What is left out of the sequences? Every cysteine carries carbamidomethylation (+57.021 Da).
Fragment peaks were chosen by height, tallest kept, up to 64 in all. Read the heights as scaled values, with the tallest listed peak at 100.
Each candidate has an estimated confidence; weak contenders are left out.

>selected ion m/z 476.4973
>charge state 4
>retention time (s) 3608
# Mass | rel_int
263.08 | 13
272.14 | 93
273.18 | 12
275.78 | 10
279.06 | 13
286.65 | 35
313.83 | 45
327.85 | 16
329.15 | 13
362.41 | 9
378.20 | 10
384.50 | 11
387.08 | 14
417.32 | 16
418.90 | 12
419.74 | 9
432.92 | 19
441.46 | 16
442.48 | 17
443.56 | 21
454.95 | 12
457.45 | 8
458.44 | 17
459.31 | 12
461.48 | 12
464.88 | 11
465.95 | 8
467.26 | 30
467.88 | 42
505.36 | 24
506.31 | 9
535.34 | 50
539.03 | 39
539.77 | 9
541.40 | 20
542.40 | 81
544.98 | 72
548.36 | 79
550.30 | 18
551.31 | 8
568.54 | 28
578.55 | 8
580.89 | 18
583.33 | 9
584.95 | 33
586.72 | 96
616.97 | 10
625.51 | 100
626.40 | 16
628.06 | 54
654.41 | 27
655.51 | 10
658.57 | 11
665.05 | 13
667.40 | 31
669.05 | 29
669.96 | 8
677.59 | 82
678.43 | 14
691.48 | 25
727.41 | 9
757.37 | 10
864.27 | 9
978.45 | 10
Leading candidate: AVRDVLNNDKEVYDPR (99%)
PTMs: none | Chemical formula: C81H131N25O28 | Calculated monoisotopic mass: 1901.9595 Da | Explained intensity: 34% | Bonds covered: 7 of 15 | Measured neutral mass: 1901.960 Da | Order not shown by the fragments: A1-V5, N8-E11, P15-R16
Peak annotations:
272.14 → y2+
275.78 → y4++
327.85 → b6++
387.08 → y3+
541.40 → b5+
544.98 → b14+++
550.30 → y4+
551.31 → y4+ isotope
568.54 → y9++
625.51 → y10++
628.06 → b11++
654.41 → b6+
655.51 → b6+ isotope
677.59 → b12++

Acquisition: This one is from Staphylococcus aureus subsp. aureus str. Newman. Protease used: trypsin. Dissociation method: CID. The fragment scans are low resolution (about ±0.5 m/z).